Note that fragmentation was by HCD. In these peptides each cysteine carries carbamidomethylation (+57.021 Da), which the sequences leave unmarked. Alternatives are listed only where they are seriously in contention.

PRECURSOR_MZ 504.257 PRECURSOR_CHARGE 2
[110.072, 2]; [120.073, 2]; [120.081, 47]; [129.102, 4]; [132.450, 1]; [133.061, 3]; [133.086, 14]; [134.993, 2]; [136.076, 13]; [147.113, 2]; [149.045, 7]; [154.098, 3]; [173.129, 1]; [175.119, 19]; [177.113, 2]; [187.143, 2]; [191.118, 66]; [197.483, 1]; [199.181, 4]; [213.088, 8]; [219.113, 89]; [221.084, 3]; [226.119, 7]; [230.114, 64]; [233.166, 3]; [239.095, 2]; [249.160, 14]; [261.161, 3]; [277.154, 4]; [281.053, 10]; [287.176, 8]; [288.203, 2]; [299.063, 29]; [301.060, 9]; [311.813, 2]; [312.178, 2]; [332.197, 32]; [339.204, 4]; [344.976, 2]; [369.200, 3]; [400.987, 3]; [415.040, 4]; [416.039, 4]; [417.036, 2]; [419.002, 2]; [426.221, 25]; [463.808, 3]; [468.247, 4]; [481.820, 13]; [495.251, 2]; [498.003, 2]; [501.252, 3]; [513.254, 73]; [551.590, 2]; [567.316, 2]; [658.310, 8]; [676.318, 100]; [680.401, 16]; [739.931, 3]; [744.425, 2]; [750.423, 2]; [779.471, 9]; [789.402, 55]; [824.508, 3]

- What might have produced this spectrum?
  AFLYSGGHR (99%)

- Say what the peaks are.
  175.12  y1
312.18  y2
369.20  y3
426.22  y4
513.25  y5
676.32  y6
789.40  y7
219.11  b2
332.20  b3
658.31  y6-18
191.12  a2
233.17  internal FL-28
249.16  internal LY-28
261.16  internal FL
277.15  internal LY
110.07  H immonium
120.08  F immonium
136.08  Y immonium

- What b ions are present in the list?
  b2 and b3.

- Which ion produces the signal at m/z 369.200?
  Identity of m/z 369.200: y3 - the last 3 residues (GHR), charge 1+.